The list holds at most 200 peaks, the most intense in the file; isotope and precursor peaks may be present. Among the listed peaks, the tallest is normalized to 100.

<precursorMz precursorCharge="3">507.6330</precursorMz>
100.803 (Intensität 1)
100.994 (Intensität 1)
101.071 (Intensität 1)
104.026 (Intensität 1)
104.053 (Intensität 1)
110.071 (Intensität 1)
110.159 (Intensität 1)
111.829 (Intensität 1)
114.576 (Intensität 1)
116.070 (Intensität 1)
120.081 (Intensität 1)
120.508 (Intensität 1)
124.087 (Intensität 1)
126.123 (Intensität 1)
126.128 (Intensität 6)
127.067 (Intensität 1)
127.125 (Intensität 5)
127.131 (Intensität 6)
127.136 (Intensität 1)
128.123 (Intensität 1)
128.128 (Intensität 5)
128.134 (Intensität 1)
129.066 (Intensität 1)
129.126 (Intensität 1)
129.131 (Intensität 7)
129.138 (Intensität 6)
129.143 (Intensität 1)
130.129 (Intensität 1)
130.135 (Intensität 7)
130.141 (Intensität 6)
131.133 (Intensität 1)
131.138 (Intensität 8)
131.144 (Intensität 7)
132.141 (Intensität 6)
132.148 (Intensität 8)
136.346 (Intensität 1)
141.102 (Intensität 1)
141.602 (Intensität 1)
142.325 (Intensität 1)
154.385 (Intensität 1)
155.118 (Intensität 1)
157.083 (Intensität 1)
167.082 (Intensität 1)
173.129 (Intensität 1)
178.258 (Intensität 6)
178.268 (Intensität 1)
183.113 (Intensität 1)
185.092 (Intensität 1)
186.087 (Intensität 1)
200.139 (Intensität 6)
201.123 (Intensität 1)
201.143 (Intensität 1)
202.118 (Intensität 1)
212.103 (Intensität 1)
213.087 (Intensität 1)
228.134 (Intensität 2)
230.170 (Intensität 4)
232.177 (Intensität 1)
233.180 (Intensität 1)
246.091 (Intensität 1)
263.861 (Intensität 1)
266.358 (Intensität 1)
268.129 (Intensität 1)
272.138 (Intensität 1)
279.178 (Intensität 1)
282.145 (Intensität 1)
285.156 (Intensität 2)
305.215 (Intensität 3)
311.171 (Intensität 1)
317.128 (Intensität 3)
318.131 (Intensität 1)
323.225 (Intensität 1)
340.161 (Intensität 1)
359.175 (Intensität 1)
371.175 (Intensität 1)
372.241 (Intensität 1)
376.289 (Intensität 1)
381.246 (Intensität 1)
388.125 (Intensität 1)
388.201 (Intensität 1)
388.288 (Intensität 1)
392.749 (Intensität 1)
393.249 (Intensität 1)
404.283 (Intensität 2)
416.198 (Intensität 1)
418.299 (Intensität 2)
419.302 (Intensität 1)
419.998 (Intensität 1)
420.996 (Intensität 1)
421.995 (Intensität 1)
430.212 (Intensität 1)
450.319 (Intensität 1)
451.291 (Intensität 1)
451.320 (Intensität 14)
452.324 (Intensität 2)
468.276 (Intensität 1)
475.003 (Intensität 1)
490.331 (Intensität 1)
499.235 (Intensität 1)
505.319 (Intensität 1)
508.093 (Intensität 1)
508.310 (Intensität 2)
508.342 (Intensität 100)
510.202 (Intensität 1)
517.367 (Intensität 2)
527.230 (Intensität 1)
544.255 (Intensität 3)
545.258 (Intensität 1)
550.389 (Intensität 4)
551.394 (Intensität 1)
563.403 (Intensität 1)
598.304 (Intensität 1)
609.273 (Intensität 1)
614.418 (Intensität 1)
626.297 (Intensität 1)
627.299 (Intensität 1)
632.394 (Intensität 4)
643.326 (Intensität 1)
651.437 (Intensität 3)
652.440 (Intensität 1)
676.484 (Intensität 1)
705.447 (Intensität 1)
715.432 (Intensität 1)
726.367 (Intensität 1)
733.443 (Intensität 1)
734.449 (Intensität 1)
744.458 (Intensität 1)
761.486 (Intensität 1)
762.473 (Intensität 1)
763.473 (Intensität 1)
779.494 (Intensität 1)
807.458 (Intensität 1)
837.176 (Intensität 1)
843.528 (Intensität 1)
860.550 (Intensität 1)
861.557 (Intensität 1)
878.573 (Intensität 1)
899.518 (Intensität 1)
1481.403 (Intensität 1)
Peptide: NLMNAVVQTVK(+304.21), probability 99%
Modified residues: a TMTpro tag on K11; Molecular formula: C60[13C]7H118N16[15N]2O19S; Calculated monoisotopic mass: 1519.8717 Da; Precursor mass error: +3.6 ppm; Share of listed intensity explained: 45%; Bond coverage: 8 of 10; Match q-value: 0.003; Measured neutral mass: 1519.877 Da; Residues whose order the peaks leave open: N1-L2, N4-A5
Peak assignments: 451.320 y1, 550.389 y2, 651.437 y3, 779.494 y4, 228.134 b2, 359.175 b3, 544.255 b5, 643.326 b6, 761.486 y4-H2O, 762.473 y4-NH3, 381.246 y4-H2O++, 860.550 y5-H2O, 527.230 b5-NH3, 626.297 b6-NH3, 200.139 a2, 285.156 NAV internal, 317.128 MNA internal, 416.198 MNAV internal, 430.212 LMNA internal, 101.071 imm(Q), 104.053 imm(M), 305.215 tag ion, 126.123 tag reporter, 126.128 tag reporter, 127.125 tag reporter, 127.131 tag reporter, 127.136 tag reporter, 128.123 tag reporter, 128.128 tag reporter, 128.134 tag reporter, 129.126 tag reporter, 129.131 tag reporter, 129.138 tag reporter, 129.143 tag reporter, 130.129 tag reporter, 130.135 tag reporter, 130.141 tag reporter, 131.133 tag reporter, 131.138 tag reporter, 131.144 tag reporter, 132.141 tag reporter, 132.148 tag reporter, 201.143 a2 iso1, 318.131 MNA internal iso1, 452.324 y1 iso1, 545.258 b5 iso1, 551.394 y2 iso1, 652.440 y3 iso1, 763.473 y4-NH3 iso1, 861.557 y5-H2O iso1

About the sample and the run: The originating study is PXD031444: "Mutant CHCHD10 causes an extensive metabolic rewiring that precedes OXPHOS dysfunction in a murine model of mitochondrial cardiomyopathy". The biological material was derived from Mus musculus. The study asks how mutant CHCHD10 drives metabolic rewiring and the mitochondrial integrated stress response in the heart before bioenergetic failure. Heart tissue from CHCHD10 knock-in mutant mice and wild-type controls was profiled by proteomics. Sample conditions: material: heart. The peptides result from digestion with trypsin. The peptide ions were fragmented by HCD; the mass spectrometer was Orbitrap Fusion Lumos.